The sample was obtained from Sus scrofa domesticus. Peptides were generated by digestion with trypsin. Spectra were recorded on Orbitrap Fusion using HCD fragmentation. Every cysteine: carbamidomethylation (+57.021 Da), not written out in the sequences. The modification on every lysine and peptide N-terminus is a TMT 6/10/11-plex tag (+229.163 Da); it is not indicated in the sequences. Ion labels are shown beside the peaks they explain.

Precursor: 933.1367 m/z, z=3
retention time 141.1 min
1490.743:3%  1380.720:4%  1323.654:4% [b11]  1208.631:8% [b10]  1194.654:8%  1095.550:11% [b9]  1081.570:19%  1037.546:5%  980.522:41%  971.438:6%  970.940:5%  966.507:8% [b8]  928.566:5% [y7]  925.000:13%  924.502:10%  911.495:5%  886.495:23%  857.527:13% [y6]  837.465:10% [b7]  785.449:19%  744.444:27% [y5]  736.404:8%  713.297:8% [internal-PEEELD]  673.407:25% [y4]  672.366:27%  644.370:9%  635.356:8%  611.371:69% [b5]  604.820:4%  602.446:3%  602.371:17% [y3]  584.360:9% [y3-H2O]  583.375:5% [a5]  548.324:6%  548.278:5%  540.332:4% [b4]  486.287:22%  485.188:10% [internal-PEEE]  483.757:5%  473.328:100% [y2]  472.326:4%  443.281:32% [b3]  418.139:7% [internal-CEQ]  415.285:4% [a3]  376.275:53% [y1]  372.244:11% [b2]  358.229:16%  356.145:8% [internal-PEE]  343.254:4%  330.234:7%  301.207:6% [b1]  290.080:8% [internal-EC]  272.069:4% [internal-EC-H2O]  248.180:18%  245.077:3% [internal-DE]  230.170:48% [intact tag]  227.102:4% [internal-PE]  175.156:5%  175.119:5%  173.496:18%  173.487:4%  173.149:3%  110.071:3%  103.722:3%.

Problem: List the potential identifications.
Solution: AAAPAPEEELDECEQALAAEPK
Estimated confidence: firm
Other possibilities: none
Looks chimeric with: QQWITPFTSGDK (2+), giving b2 (486.287) | y3 (548.324) | y4 (635.356) | b3 (672.366) | y5 (736.404) | b4 (785.449) | b5 (886.495) | y7 (980.522) | y8 (1081.570) | y9 (1194.654) | b11 (1490.743)